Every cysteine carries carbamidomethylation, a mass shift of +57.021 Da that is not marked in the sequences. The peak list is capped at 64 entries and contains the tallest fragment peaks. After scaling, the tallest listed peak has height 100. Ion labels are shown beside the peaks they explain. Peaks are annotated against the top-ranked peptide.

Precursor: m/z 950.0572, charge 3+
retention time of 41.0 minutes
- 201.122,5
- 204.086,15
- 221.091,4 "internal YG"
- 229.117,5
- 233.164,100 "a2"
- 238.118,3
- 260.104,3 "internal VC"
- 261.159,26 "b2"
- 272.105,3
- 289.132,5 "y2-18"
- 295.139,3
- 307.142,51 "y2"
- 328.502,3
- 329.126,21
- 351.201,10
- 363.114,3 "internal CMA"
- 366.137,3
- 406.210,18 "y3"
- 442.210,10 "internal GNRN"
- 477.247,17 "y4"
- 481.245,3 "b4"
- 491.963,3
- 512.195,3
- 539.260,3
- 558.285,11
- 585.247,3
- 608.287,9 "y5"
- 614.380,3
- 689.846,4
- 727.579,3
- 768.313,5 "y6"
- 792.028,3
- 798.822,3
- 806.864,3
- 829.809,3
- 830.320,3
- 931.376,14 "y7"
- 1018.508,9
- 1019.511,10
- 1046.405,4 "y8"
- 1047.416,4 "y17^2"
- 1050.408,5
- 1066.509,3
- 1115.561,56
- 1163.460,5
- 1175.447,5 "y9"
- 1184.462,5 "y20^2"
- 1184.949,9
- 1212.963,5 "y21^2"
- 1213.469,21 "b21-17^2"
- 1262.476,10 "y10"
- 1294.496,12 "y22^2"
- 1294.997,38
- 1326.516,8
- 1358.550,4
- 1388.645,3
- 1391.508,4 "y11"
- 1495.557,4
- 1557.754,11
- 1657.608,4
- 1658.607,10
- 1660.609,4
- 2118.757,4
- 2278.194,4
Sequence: FIYGGCGGNRNNFESEDYCMAVCK
Estimated confidence: secure, 99%
PTMs: only the fixed ones; Formula: C119H174N34O40S4; Monoisotopic mass: 2847.1509 Da; Error: -0.4 ppm; Intensity explained: 52%; Backbone bonds with an ion: 14 of 23; Protein: Amyloid beta precursor like protein 2 (APLP2, Q06481); Residues: 338-361; Organism: Homo sapiens; Measured neutral mass: 2847.150 Da; Stretches of unproven order: F1-I2, G5-G7, G8-F13, C23-K24

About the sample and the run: Species of origin: Homo sapiens. Conditioned medium (secretome) from SILAC-labelled POPX2-knockdown and control MDA-MB-231 cells, mixed, fractionated into 10 fractions, digested and analysed by LC-MS/MS on a Q Exactive. The sample: strain: MDA-MB-231; material: conditioned medium (secretome); method: SILAC, Q Exactive. Proteins were proteolysed with trypsin. Fragmentation by HCD.